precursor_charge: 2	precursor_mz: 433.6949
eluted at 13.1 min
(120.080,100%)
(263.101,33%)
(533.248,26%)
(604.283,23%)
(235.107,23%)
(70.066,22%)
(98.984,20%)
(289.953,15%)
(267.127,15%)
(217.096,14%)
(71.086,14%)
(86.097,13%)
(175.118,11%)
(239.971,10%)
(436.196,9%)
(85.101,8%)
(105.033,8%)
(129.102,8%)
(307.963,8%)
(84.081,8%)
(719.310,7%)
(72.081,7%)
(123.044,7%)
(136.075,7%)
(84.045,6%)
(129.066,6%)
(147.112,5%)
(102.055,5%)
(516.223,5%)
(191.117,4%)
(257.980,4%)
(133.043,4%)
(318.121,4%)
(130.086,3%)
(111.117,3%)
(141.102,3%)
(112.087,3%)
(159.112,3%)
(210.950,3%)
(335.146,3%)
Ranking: {"FDAPTC(cam)R": "99%"}
Molecular formula: C36H55N11O12S | Monoisotopic mass: 865.3752 Da | Error: +0.0 ppm | Share of listed intensity explained: 60% | Bonds covered: 6 of 6 | From protein: Synaptophysin (SYP, P08247) | Residues: 82-88 | Precursor neutral mass: 865.375 Da | Specificity: one end was not made by the enzyme | Residues whose order the peaks leave open: none
Annotation: 175.118 = y1 | 335.146 = y2 | 436.196 = y3 | 533.248 = y4 | 267.127 = y4++ | 604.283 = y5 | 719.310 = y6 | 263.101 = b2 | 318.121 = y2-NH3 | 516.223 = y4-NH3 | 235.107 = a2 | 70.066 = immonium P | 112.087 = immonium R-NH3 | 120.080 = immonium F | 133.043 = immonium C(cam)

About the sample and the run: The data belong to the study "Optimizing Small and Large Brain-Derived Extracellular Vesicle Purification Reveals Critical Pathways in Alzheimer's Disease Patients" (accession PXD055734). The sample under study is from Homo sapiens. Sample details: material: brain-derived extracellular vesicles (prefrontal cortex, post-mortem); clinical group: non-demented control; extract: enriched-small extracellular vesicles; brain dissociation enzyme: collagenase. Protease: trypsin. Fragmentation by HCD; spectra measured on Q Exactive.